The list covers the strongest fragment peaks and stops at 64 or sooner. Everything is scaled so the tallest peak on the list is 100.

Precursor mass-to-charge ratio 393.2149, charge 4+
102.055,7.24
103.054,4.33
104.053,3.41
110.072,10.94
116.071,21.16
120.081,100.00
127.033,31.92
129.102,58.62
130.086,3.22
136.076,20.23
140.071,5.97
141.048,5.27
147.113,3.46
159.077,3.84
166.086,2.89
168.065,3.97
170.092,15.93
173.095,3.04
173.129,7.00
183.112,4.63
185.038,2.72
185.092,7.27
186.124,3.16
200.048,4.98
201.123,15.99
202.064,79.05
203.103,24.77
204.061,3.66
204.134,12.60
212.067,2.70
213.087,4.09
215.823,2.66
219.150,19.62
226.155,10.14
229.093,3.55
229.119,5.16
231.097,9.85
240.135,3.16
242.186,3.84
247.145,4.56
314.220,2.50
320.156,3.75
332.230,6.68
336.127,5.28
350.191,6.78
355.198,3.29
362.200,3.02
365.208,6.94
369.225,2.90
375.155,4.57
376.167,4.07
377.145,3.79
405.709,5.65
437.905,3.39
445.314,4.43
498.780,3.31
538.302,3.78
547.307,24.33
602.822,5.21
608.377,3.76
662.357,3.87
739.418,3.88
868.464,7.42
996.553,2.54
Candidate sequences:
#1 FVTEPKEMYLKGK (prob. 99%)
Theoretical neutral mass: 1568.8273 Da
Share of listed intensity explained: 48%
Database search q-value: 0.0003
Residues the ladder does not order: F1-V2, T3-E4
Labelled peaks:
102.055 immonium E
104.053 immonium M
120.081 immonium F
129.102 y1-18
130.086 y1-17
136.076 immonium Y
147.113 y1
186.124 y2-18
204.134 y2
219.150 a2
247.145 b2
314.220 y3-18
332.230 y3
355.198 int EPK
365.208 y9^3
445.314 y4
498.780 y8^2
538.302 y9-18^2
547.307 y9^2
602.822 y10-18^2
608.377 y5
662.357 y11^2
739.418 y6
868.464 y7
996.553 y8

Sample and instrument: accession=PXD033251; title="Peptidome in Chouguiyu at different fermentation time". Biological source: Siniperca chuatsi. Sample conditions: material: fermented fish (Chouguiyu); treatment: spontaneous fermentation; time: 8 days fermentation; extract: peptide extract (0.01 M HCl, ethanol deproteinised). The peptides were analyzed without enzymatic digestion. Instrument = Q Exactive HF; fragmentation = HCD.